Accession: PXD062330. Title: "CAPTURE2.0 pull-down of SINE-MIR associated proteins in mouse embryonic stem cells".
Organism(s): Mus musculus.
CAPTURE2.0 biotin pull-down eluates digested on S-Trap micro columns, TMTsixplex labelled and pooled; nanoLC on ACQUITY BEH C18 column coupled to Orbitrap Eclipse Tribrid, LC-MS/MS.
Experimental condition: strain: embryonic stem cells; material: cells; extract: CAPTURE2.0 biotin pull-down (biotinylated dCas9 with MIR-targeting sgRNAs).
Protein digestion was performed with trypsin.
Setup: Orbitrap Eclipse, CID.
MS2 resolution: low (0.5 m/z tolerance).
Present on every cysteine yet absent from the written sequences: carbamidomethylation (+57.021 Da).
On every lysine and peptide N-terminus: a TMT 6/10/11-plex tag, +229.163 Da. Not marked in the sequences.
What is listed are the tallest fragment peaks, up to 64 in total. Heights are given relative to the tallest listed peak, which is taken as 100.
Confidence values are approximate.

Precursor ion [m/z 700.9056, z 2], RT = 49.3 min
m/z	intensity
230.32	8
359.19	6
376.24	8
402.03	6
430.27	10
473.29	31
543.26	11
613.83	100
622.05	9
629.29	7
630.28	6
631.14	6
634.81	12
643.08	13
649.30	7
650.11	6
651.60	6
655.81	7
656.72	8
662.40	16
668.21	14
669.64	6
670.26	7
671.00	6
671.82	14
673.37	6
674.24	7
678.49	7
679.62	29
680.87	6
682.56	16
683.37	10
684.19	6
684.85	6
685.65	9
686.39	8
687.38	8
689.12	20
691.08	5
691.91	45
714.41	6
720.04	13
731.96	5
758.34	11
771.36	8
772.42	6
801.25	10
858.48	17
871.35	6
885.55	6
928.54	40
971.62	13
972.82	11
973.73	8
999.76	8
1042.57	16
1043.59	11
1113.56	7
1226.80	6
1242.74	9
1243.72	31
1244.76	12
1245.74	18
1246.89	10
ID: EALSGALQGGLR
Probability: 0.99
Lower-ranked matches: none found
PTMs: only the fixed ones
Precursor error: -1.4 ppm
Explained intensity: 22%
Bonds covered: 10 of 11
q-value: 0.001
What each peak is: b1 (359.19); b2 (430.27); b3 (543.26); parent-H2O^2 (691.91); y7 (714.41); b6 (758.34); y8 (771.36); y9 (858.48); b7 (871.35); y10 (971.62); b8 (999.76); y11 (1042.57); y11 isotope (1043.59); b10 (1113.56); b11 (1226.80)